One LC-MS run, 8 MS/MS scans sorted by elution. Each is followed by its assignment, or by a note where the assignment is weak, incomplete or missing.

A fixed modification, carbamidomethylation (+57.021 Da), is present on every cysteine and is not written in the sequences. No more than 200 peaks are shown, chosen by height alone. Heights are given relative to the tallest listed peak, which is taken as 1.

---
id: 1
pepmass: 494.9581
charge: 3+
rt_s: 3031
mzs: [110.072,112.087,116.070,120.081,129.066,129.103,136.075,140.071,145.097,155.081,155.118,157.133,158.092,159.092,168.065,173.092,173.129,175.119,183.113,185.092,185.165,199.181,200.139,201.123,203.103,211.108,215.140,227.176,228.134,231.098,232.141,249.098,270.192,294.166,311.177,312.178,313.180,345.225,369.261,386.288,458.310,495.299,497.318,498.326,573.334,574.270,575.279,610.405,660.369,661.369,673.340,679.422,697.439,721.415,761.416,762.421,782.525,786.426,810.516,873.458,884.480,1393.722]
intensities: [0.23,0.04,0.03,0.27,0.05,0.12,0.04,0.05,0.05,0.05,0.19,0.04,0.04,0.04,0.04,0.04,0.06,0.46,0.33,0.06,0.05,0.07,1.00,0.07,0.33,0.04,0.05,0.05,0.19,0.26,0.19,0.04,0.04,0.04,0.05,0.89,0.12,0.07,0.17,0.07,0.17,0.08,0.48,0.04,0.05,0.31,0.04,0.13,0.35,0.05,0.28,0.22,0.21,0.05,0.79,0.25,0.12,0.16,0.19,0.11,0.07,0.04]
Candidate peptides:
- RIVQISLVFDHR (75%)
- RIVQLSLVFDHR (25%)
Observed mass: 1481.852 Da
Matched peaks, assuming the first: 175.12 (y1+), 312.18 (y2+), 574.27 (y4+), 673.34 (y5+), 786.43 (y6+), 873.46 (y7+), 270.19 (b2+), 369.26 (b3+), 497.32 (b4+), 610.41 (b5+), 697.44 (b6+), 810.52 (b7+), 158.09 (y1-NH3+), 294.17 (y2-H2O+), 679.42 (b6-H2O+), 782.53 (a7+), 173.13 (internal-IS-CO), 183.11 (internal-IS-H2O), 201.12 (internal-IS), 110.07 (imm(H)), 112.09 (imm(R-NH3)), 120.08 (imm(F)), 313.18 (y2+ iso1), 498.33 (b4+ iso1)
Likely also present: NLTSDLIGR (2+), giving 228.13 (b2+), 232.14 (y2+), 345.23 (y3+), 458.31 (y4+), 573.33 (y5+), 660.37 (y6+), 761.42 (y7+)

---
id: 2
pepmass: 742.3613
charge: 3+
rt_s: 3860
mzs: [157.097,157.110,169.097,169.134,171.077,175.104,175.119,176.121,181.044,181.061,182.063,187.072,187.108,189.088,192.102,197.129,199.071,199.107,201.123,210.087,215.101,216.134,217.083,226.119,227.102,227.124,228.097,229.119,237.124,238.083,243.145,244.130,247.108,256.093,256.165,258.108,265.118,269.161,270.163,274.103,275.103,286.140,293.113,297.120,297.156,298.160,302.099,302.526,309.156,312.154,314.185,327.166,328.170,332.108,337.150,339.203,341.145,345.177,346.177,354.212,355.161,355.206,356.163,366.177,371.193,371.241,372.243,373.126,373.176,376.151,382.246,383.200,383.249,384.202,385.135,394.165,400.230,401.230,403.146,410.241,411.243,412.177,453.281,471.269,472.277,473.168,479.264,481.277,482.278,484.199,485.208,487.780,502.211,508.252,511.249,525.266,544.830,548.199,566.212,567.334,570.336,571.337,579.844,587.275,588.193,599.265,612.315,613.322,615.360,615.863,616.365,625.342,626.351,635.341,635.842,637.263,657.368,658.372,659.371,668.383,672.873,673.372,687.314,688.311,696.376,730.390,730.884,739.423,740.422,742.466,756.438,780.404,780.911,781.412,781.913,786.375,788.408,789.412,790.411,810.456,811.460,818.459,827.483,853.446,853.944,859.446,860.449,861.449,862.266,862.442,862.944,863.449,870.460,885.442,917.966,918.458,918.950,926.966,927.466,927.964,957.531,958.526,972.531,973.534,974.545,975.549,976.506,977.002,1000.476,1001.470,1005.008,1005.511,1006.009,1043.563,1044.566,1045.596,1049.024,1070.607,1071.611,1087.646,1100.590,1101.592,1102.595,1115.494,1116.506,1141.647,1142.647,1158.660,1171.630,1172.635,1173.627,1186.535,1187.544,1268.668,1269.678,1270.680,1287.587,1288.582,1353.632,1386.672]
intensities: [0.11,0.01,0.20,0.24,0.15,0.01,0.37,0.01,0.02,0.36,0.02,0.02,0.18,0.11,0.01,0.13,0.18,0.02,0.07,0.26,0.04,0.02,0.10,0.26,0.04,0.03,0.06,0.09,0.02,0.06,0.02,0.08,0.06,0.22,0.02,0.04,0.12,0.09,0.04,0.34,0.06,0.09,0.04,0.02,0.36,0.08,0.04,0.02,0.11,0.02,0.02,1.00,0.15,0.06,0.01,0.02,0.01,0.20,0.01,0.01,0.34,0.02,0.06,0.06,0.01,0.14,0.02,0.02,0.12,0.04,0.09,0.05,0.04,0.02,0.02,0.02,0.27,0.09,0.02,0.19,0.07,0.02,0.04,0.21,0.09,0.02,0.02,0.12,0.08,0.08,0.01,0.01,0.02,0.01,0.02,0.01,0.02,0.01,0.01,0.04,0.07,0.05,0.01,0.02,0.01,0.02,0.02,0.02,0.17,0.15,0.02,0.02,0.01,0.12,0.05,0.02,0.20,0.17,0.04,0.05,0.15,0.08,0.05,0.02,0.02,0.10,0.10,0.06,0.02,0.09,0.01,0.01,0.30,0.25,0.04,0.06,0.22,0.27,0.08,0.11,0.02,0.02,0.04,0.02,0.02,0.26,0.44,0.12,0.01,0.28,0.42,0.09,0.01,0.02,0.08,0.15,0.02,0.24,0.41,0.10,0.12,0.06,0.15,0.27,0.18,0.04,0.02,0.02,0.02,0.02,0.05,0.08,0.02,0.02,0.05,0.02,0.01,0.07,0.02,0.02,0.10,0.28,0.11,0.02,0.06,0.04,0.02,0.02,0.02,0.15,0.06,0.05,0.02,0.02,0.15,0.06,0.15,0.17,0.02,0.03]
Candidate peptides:
- ESGVEYTDDAALFAATGRPVR (90%)
Elemental formula: C96H149N27O34
Mass error: -6.3 ppm
Observed mass: 2224.062 Da
Matched peaks: 175.12 (y1+), 371.24 (y3+), 827.48 (y8+), 487.78 (y9++), 1087.65 (y10+), 579.84 (y11++), 615.36 (y12++), 672.87 (y13++), 730.39 (y14++), 780.91 (y15++), 862.44 (y16++), 926.97 (y17++), 976.51 (y18++), 1005.01 (y19++), 217.08 (b2+), 274.10 (b3+), 373.18 (b4+), 502.21 (b5+), 157.11 (y1-H2O+), 354.21 (y3-NH3+), 567.33 (y5-NH3+), 668.38 (y6-NH3+), 739.42 (y7-NH3+), 810.46 (y8-NH3+), 957.53 (y9-NH3+), 479.26 (y9-NH3++), 1070.61 (y10-NH3+), 1141.65 (y11-NH3+), 853.45 (y16-H2O++), 917.97 (y17-H2O++), 918.46 (y17-NH3++), 199.07 (b2-H2O+), 256.09 (b3-H2O+), 355.16 (b4-H2O+), 484.20 (b5-H2O+), 189.09 (a2+), 345.18 (a4+), 226.12 (internal-SGV-H2O), 244.13 (internal-SGV), 256.17 (internal-AAL), 258.11 (internal-DAA), 286.14 (internal-GVE), 302.10 (internal-DDA), 332.11 (internal-TDD), 371.19 (internal-DAAL), 403.15 (internal-TDDA), 176.12 (y1+ iso1), 227.12 (internal-SGV-H2O iso1), 346.18 (a4+ iso1), 356.16 (b4-H2O+ iso1), 372.24 (y3+ iso1), 615.86 (y12++ iso1), 616.37 (y12++ iso2), 673.37 (y13++ iso1), 740.42 (y7-NH3+ iso1), 781.41 (y15++ iso1), 781.91 (y15++ iso2), 811.46 (y8-NH3+ iso1), 853.94 (y16-H2O++ iso1), 862.94 (y16++ iso1), 863.45 (y16++ iso2), 927.47 (y17++ iso1), 927.96 (y17++ iso2), 958.53 (y9-NH3+ iso1), 977.00 (y18++ iso1), 1005.51 (y19++ iso1), 1006.01 (y19++ iso2), 1071.61 (y10-NH3+ iso1), 1142.65 (y11-NH3+ iso1)

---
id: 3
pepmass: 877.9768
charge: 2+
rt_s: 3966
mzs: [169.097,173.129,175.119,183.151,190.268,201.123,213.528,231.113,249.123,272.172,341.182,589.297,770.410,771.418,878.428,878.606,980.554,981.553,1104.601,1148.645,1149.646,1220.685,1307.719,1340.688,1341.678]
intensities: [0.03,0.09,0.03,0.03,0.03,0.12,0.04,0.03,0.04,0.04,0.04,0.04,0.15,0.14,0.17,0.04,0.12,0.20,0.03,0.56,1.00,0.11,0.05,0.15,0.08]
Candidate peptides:
- SLFTSAPAPIPQATTPR (90%)
Elemental formula: C79H127N21O24
Mass error: +1.6 ppm
Observed mass: 1753.939 Da
Matched peaks: 175.12 (y1+), 272.17 (y2+), 770.41 (y7+), 980.55 (y9+), 1148.65 (y11+), 201.12 (b2+), 589.30 (b6-H2O+), 173.13 (a2+), 771.42 (y7+ iso1)

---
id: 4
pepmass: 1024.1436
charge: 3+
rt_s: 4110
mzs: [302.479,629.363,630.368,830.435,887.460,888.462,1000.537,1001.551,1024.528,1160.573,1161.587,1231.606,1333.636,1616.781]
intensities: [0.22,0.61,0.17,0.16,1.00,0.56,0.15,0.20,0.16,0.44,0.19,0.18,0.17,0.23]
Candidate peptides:
- DAWGGTIRDGFGQTEM[Oxidation]TACIGNSPGQTVK (60%)
Observed mass: 3069.409 Da
Matched peaks: 629.36 (y6+), 830.44 (y8+), 887.46 (y9+), 1000.54 (y10+), 1160.57 (y11+), 1231.61 (y12+), 630.37 (y6+ iso1), 888.46 (y9+ iso1), 1161.59 (y11+ iso1)

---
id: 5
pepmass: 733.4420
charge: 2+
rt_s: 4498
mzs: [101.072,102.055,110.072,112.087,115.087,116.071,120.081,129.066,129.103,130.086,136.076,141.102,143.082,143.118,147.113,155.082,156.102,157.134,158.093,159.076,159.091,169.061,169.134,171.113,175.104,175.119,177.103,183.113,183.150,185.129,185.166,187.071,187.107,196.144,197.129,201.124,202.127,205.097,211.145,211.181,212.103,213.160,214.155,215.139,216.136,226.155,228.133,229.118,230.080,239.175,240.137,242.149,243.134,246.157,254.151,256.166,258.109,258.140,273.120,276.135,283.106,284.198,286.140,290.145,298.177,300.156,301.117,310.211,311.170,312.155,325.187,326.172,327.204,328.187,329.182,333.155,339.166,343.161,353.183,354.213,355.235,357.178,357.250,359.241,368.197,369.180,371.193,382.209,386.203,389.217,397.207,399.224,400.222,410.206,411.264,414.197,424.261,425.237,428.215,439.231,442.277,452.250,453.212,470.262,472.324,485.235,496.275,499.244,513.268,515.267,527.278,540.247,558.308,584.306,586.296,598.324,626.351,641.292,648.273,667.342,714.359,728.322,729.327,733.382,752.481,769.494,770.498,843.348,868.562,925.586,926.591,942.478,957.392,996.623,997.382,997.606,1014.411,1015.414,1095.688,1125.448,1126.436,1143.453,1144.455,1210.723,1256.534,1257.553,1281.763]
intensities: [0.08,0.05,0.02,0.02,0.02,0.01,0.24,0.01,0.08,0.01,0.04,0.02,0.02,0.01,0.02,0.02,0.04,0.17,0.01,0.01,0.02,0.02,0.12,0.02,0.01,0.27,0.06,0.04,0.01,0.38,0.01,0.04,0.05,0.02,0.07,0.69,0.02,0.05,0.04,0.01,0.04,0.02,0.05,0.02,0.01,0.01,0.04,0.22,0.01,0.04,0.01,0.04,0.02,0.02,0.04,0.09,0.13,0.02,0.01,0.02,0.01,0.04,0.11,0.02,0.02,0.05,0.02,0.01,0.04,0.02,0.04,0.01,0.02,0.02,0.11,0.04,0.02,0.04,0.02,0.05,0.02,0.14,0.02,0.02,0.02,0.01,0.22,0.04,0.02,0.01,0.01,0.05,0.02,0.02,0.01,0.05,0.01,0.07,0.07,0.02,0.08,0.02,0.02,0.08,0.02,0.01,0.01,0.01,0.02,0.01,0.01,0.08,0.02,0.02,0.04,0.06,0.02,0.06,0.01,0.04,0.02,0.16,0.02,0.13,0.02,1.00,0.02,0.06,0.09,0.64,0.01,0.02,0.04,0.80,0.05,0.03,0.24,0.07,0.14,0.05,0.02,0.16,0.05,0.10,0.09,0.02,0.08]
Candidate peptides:
- LAADVAGVPTVIIAR (99%)
Elemental formula: C66H116N18O19
Mass error: +2.1 ppm
Observed mass: 1464.869 Da
Matched peaks: 175.12 (y1+), 246.16 (y2+), 359.24 (y3+), 472.32 (y4+), 769.49 (y7+), 868.56 (y8+), 925.59 (y9+), 996.62 (y10+), 1095.69 (y11+), 1210.72 (y12+), 1281.76 (y13+), 185.13 (b2+), 256.17 (b3+), 371.19 (b4+), 470.26 (b5+), 598.32 (b7+), 158.09 (y1-NH3+), 353.18 (b4-H2O+), 452.25 (b5-H2O+), 157.13 (a2+), 101.07 (internal-AG-CO), 115.09 (internal-AA-CO), 129.07 (internal-AG), 143.08 (internal-AA), 143.12 (internal-VA-CO), 159.08 (internal-AD-CO), 169.13 (internal-VP-CO), 171.11 (internal-VA), 183.11 (internal-TV-H2O), 185.17 (internal-VI-CO), 187.07 (internal-AD), 197.13 (internal-VP), 201.12 (internal-TV), 213.16 (internal-VI), 228.13 (internal-VAG), 254.15 (internal-GVP), 258.11 (internal-AAD), 286.14 (internal-ADV), 298.18 (internal-VPT), 325.19 (internal-AGVP), 327.20 (internal-VAGV), 343.16 (internal-DVAG), 411.26 (internal-PTVI), 112.09 (imm(R-NH3)), 202.13 (internal-TV iso1), 770.50 (y7+ iso1), 926.59 (y9+ iso1)
Likely also present: DIAGGPVGFQIEGNDSTSYDR (3+), giving 229.12 (b2+), 290.15 (y2+), 300.16 (b3+), 357.18 (b4+), 414.20 (b5+), 453.21 (y3+), 540.25 (y4+), 641.29 (y5+), 667.34 (b8+), 728.32 (y6+), 843.35 (y7+), 957.39 (y8+), 1014.41 (y9+), 1143.45 (y10+), 1256.53 (y11+)

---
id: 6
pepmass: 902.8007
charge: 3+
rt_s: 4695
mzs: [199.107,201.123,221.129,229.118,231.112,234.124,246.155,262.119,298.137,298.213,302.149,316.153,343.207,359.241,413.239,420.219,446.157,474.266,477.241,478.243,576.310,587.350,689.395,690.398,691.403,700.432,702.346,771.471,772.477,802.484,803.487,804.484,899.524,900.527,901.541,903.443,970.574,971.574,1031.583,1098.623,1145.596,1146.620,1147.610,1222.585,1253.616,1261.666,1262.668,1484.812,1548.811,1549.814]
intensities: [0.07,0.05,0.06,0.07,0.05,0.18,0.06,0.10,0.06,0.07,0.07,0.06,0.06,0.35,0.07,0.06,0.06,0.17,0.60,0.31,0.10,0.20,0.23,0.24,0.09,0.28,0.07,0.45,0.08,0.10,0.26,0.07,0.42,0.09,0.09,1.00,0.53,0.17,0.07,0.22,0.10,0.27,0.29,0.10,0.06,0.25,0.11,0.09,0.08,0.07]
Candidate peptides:
- AILDSYTKEHSAEYQAQALIDLAR (99%)
Elemental formula: C119H188N32O40
Mass error: +5.2 ppm
Observed mass: 2705.380 Da
Matched peaks: 246.16 (y2+), 359.24 (y3+), 474.27 (y4+), 587.35 (y5+), 700.43 (y6+), 771.47 (y7+), 899.52 (y8+), 970.57 (y9+), 1098.62 (y10+), 1548.81 (y14+), 298.21 (b3+), 413.24 (b4+), 1222.59 (b22-NH3++), 201.12 (internal-LD-CO), 229.12 (internal-LD), 772.48 (y7+ iso1), 900.53 (y8+ iso1), 971.57 (y9+ iso1), 1549.81 (y14+ iso1)
Likely also present: VSENDIDEVILVGGSTR (2+), giving 420.22 (y4+), 477.24 (y5+), 576.31 (y6+), 689.40 (y7+), 901.54 (y9+)

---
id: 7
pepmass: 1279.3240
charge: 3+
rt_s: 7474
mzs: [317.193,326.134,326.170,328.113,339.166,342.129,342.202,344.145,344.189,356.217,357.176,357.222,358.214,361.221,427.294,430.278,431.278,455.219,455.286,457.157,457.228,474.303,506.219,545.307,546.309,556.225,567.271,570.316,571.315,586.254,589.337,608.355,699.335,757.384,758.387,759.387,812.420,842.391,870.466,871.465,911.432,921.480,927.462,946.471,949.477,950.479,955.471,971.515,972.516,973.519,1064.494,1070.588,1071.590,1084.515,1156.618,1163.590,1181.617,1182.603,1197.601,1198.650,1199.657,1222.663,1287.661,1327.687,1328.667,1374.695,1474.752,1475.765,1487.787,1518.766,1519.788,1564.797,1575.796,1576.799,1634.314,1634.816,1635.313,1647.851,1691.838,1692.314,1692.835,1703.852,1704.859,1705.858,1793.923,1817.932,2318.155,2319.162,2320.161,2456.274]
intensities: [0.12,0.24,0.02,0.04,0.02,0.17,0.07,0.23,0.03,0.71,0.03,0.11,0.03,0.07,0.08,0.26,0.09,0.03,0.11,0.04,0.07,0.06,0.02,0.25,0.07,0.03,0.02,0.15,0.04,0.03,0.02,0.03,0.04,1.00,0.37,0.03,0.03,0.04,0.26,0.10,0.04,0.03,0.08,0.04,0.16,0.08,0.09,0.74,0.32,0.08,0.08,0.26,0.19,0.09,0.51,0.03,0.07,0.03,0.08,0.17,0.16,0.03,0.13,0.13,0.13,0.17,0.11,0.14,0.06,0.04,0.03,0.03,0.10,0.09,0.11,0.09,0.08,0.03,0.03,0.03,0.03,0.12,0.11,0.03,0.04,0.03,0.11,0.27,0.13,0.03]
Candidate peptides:
- LIEVDPDEPFILHPGEFALGATFEQVTLPDDIAAR (99%)
Elemental formula: C176H267N41O55
Mass error: +3.8 ppm
Observed mass: 3834.950 Da
Matched peaks: 317.19 (y3+), 430.28 (y4+), 545.31 (y5+), 757.38 (y7+), 870.47 (y8+), 971.52 (y9+), 1070.59 (y10+), 1198.65 (y11+), 1327.69 (y12+), 1474.75 (y13+), 1575.80 (y14+), 1703.85 (y16+), 2318.16 (y22+), 356.22 (b3+), 455.29 (b4+), 570.32 (b5+), 911.43 (b8+), 1518.77 (b13+), 1181.62 (b22++), 1374.70 (b25-H2O++), 427.29 (a4+), 326.13 (internal-EVD-H2O), 326.17 (internal-LPD), 328.11 (internal-DPD), 339.17 (internal-EQV-H2O), 342.13 (internal-PDE), 342.20 (internal-IEV), 344.15 (internal-EVD), 357.18 (internal-EQV), 358.21 (internal-PFI), 457.16 (internal-DPDE), 457.23 (internal-IEVD), 586.25 (internal-PDEPF), 608.36 (internal-PFILH), 699.34 (internal-PDEPFI), 357.22 (b3+ iso1), 431.28 (y4+ iso1), 546.31 (y5+ iso1), 571.32 (b5+ iso1), 758.39 (y7+ iso1), 759.39 (y7+ iso2), 871.47 (y8+ iso1), 972.52 (y9+ iso1), 973.52 (y9+ iso2), 1071.59 (y10+ iso1), 1199.66 (y11+ iso1), 1475.77 (y13+ iso1), 1576.80 (y14+ iso1), 1704.86 (y16+ iso1), 1705.86 (y16+ iso2), 2319.16 (y22+ iso1), 2320.16 (y22+ iso2)

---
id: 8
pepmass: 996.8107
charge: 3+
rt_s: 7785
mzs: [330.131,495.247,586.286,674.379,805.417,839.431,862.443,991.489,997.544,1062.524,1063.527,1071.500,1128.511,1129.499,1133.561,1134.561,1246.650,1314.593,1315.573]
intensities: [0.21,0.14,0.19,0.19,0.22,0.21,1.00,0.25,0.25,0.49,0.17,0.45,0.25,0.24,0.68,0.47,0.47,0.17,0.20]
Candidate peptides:
- FIMHGDGELAGWVDDVIAAEGMTADIVR (90%)
Elemental formula: C131H202N34O42S2
Mass error: -1.8 ppm
Observed mass: 2987.410 Da
Matched peaks: 674.38 (y6+), 805.42 (y7+), 862.44 (y8+), 991.49 (y9+), 1062.52 (y10+), 1133.56 (y11+), 1246.65 (y12+), 586.29 (b5+), 1071.50 (b10+), 1128.51 (b11+), 1314.59 (b12+), 330.13 (internal-VDD), 1063.53 (y10+ iso1), 1134.56 (y11+ iso1)

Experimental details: organism=Microbacterium sp. Sample details: strain: HG3. Enzyme: trypsin. Analysis was carried out on Q Exactive HF.